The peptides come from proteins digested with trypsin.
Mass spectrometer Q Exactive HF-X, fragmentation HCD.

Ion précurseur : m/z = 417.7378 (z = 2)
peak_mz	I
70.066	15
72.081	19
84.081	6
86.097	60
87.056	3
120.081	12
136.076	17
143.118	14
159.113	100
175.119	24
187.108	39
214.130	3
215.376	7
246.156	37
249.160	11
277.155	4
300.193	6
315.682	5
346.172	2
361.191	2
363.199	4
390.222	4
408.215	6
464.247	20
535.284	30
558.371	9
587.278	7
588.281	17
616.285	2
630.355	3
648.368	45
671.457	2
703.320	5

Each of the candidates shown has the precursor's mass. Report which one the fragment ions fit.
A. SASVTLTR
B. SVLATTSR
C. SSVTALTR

The answer is SVLATTSR, option B. Tally of matched b and y ions: 1 for A, 7 for B and 1 for C.

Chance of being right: 99%
Assigned peaks: 159.113 is a2, 86.097 is immonium L/I, 648.368 is y6, 187.108 is b2, 535.284 is y5, 175.119 is y1, 464.247 is y4, 72.081 is immonium V, 300.193 is b3, 315.682 is y6-H2O++, 363.199 is y3, 630.355 is y6-H2O, 346.172 is y3-NH3